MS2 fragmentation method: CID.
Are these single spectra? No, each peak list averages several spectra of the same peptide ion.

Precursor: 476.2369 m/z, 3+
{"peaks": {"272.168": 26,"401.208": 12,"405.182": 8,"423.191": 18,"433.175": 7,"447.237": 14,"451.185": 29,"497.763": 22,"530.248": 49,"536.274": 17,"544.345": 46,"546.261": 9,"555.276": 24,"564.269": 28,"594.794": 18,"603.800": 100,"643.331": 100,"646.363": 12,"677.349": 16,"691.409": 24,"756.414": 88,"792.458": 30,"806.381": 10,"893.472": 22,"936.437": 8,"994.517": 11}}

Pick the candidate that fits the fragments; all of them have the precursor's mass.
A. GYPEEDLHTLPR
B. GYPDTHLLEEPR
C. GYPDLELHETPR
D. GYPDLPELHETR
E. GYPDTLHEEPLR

B

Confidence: 0.99
Annotated peaks: 272.168 y2; 401.208 y3; 530.248 y4; 643.331 y5; 756.414 y6; 893.472 y7; 447.237 y7^2; 994.517 y8; 497.763 y8^2; 555.276 y9^2; 603.800 y10^2; 594.794 y10-H2O^2; 451.185 int. PDTH; 564.269 int. PDTHL; 677.349 int. PDTHLL